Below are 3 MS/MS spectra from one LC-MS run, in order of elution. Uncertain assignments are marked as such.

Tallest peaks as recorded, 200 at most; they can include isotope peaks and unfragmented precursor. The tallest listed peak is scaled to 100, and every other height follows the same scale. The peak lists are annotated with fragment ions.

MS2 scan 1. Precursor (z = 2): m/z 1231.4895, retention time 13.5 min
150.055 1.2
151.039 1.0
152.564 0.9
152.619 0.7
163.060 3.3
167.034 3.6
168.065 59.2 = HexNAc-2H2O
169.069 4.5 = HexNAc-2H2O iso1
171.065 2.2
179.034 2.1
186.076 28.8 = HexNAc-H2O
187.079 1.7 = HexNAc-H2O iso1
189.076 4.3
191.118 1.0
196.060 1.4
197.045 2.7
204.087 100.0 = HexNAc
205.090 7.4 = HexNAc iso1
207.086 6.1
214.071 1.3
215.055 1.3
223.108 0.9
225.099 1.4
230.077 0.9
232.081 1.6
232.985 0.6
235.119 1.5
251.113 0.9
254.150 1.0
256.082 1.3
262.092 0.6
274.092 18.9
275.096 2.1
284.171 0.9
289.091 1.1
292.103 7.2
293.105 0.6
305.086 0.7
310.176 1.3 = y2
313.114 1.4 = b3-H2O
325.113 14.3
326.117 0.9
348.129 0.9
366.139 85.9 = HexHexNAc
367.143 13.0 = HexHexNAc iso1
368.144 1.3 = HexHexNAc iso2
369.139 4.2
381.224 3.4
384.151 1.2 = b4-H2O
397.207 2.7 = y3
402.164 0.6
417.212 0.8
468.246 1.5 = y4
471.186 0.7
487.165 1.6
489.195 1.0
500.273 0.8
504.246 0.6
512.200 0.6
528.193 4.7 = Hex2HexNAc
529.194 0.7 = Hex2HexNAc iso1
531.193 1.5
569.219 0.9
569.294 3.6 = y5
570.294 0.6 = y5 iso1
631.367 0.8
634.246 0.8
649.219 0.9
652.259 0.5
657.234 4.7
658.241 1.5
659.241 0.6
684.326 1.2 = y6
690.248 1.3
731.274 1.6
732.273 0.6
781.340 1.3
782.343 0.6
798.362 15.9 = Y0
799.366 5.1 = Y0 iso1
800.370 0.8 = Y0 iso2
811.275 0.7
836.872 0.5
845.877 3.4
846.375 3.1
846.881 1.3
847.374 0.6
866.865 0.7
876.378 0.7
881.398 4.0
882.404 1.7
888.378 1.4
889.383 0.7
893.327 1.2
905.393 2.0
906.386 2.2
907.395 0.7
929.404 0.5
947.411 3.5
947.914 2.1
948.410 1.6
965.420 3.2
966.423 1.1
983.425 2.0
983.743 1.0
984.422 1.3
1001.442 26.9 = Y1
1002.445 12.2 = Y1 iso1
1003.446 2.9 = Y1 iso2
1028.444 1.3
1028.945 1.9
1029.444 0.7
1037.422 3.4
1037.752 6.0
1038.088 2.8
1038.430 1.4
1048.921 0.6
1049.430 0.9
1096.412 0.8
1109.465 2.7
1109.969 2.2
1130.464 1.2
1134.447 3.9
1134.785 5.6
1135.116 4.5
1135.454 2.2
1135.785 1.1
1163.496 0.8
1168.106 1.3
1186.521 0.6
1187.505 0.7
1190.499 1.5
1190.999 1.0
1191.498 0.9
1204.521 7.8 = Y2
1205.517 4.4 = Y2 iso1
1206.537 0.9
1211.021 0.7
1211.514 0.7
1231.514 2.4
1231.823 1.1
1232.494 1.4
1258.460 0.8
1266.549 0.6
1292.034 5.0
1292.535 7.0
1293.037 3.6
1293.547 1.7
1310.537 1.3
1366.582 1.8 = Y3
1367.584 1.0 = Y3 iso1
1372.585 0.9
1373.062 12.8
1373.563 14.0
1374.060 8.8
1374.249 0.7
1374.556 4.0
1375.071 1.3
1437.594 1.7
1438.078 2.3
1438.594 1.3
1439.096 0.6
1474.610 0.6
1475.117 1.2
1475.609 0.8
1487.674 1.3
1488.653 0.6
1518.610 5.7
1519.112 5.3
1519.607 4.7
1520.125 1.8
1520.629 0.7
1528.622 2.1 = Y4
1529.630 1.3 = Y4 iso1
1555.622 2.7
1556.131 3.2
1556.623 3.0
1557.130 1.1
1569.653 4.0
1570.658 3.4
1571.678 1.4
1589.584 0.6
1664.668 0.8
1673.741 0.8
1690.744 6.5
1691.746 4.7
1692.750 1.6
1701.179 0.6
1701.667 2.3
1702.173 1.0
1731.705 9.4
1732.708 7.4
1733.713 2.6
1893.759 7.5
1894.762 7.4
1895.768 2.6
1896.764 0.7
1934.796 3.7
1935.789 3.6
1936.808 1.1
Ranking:
1) NDTASYK, glycosylated (about 1664 Da of glycan, composition uncertain) (90%)

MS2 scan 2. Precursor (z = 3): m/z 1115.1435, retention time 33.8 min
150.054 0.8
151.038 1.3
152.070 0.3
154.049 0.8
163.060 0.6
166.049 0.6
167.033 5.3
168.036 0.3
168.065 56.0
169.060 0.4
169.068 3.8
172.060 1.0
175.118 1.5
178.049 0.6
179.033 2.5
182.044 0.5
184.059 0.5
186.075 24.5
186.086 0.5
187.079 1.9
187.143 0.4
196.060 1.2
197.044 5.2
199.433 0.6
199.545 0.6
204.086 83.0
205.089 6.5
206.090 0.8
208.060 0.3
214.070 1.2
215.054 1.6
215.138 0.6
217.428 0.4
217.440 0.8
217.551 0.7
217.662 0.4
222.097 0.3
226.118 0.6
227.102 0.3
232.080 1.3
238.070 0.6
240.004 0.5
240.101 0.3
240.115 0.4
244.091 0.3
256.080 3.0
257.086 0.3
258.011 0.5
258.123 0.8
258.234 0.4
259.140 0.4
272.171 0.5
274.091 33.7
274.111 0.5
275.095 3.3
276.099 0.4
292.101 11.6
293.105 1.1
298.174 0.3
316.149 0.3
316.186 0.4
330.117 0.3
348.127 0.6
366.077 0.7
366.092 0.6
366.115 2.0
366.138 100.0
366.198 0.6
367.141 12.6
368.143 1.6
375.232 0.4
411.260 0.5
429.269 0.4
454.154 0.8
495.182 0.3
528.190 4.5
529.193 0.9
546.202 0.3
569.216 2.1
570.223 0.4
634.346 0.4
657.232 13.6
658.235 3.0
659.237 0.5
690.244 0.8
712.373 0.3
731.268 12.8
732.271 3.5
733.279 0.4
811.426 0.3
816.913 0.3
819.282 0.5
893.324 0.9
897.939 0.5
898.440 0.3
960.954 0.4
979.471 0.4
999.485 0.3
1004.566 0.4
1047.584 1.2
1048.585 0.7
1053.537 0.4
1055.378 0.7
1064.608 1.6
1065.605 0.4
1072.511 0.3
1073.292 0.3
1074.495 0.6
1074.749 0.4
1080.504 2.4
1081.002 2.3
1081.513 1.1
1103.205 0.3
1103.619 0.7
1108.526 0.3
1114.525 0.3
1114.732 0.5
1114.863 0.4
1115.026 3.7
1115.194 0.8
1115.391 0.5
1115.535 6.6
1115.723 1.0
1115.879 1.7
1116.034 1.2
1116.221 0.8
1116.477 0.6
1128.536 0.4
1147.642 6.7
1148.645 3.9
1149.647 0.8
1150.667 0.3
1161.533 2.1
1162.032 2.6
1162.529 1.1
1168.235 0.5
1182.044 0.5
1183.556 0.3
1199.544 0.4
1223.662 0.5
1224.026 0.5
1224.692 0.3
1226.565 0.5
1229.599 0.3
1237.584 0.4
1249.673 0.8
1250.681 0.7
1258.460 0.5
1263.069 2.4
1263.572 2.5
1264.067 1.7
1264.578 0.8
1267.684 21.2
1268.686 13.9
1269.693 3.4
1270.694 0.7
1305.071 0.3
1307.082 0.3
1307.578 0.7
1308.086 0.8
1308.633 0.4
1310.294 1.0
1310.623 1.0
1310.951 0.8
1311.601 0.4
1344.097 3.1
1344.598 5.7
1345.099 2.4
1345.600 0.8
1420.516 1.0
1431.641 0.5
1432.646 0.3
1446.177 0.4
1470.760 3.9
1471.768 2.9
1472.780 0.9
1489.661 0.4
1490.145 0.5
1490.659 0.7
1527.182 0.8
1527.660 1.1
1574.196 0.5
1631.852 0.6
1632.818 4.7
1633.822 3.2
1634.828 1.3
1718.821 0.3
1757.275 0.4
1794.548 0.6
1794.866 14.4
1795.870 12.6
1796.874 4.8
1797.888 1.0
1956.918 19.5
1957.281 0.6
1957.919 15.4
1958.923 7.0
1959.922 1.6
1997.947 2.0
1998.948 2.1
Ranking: unknown

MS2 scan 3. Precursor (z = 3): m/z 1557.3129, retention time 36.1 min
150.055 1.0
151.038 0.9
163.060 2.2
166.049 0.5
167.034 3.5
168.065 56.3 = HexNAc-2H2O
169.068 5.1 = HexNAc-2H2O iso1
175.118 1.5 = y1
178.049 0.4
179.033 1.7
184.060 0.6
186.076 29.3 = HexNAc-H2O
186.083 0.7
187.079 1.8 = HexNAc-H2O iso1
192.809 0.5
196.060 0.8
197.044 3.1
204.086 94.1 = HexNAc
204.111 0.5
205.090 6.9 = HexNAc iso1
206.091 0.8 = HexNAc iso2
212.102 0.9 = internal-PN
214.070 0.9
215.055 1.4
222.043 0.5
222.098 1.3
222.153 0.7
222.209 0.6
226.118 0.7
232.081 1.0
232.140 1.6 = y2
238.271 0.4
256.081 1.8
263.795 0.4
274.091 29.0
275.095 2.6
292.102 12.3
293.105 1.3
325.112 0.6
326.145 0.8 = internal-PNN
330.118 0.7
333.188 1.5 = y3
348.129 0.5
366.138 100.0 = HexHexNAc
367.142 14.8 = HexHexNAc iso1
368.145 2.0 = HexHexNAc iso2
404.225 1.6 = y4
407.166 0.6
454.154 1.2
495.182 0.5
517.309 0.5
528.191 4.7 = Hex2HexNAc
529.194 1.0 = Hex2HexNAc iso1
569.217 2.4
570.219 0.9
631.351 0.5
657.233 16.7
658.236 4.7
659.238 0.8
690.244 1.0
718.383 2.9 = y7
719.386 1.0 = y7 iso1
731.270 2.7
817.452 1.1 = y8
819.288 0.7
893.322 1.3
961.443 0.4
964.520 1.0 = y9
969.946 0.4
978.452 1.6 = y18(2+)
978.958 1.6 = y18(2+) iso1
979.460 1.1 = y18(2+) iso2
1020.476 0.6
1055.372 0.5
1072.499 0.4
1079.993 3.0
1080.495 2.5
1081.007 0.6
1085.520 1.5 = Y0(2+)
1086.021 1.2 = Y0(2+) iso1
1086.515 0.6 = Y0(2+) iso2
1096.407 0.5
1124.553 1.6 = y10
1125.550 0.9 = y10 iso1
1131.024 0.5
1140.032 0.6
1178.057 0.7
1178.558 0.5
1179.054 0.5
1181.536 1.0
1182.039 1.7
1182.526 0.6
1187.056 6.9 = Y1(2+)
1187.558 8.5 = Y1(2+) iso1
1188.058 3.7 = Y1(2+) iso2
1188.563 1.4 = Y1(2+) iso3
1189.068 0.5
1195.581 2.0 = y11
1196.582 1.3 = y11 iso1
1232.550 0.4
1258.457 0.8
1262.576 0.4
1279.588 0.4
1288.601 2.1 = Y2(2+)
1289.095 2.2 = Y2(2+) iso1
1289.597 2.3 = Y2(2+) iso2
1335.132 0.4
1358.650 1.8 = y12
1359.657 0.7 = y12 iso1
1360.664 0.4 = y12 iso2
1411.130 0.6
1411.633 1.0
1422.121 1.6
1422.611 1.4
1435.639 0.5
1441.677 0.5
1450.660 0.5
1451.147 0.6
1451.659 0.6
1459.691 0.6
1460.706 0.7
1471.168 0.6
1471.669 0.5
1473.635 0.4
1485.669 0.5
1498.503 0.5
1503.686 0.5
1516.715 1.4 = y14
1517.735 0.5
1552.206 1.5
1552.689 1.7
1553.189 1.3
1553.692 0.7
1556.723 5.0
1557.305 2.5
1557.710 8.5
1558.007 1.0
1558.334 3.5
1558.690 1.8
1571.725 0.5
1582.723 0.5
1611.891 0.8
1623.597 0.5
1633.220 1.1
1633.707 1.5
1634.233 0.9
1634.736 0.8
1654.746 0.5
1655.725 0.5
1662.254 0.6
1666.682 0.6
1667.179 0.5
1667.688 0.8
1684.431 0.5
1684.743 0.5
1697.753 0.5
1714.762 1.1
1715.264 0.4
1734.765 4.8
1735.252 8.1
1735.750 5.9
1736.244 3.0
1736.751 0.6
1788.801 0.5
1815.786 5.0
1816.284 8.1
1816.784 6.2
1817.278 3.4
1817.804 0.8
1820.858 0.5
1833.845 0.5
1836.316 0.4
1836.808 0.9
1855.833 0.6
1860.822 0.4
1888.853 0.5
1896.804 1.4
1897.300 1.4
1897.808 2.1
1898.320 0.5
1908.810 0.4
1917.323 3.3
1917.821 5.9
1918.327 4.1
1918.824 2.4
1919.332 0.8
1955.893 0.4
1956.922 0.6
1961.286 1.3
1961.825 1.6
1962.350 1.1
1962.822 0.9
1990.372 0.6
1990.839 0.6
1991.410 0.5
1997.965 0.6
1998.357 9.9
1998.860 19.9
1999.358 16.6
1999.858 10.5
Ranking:
1) ITPNNNGTYAC(cam)FVSNLATGR plus an N-glycan near 2499 Da; its composition is open, taking the precursor as the M+1 isotope peak (90%)

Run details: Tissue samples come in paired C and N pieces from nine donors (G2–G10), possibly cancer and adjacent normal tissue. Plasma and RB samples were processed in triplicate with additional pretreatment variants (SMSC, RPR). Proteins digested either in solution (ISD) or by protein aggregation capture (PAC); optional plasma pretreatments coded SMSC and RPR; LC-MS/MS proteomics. For digestion, trypsin was used. Fragmentation mode: HCD.